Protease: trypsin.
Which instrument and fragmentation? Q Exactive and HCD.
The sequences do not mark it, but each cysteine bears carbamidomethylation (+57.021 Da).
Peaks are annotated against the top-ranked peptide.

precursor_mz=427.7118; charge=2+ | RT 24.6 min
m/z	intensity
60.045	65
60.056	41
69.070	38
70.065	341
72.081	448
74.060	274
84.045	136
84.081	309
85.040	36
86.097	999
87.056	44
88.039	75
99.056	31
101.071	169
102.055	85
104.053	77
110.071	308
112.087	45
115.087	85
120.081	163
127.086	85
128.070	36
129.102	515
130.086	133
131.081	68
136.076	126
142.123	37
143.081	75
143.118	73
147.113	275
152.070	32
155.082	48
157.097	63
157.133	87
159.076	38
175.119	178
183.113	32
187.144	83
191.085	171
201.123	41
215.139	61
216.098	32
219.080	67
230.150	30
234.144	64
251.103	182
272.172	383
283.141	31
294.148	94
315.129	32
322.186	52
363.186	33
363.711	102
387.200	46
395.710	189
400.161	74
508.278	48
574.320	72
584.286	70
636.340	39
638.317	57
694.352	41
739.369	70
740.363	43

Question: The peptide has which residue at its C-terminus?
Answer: The residue is lysine (K).

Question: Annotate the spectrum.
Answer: 147.113 -> y(1), 294.148 -> y(2), 508.278 -> y(4), 636.340 -> y(5), 219.080 -> b(2), 129.102 -> y(1)-H2O, 130.086 -> y(1)-NH3, 230.150 -> y(2)-CH4SO, 155.082 -> b(2)-CH4SO, 283.141 -> b(3)-CH4SO, 191.085 -> a(2), 395.710 -> parent-CH4SO++, 74.060 -> immonium T, 84.045 -> immonium Q-NH3, 84.081 -> immonium K-NH3, 86.097 -> immonium L/I, 101.071 -> immonium Q, 104.053 -> immonium M

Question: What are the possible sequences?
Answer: M(+15.99)AQTIM(+15.99)K, confident